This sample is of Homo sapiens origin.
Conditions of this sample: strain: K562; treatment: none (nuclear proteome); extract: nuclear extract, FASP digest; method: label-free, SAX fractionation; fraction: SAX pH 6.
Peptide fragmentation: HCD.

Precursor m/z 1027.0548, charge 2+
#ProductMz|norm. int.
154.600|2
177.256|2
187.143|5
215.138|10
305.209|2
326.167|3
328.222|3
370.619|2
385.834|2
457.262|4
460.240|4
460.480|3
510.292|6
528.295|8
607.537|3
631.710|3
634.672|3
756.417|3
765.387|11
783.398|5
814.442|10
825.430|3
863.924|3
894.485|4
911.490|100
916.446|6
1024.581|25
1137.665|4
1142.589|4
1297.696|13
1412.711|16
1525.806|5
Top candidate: TLLEALDC[Carbamidomethyl]ILPPTRPTDK (confidence 99%)
Mods: carbamidomethylation on C8; Elemental formula: C90H153N23O29S; Mass error: +1.2 ppm; Order not shown by the fragments: T1-L2, P12-R14, P15-K18
Peak identities: a2 (187.143), b2 (215.138), b3 (328.222), b4 (457.262), y4 (460.240), b5-H2O (510.292), b5 (528.295), b7 (756.417), y7 (814.442), y8-NH3 (894.485), y8 (911.490), b8 (916.446), y9 (1024.581), y10 (1137.665), y11 (1297.696), y12 (1412.711), y13 (1525.806)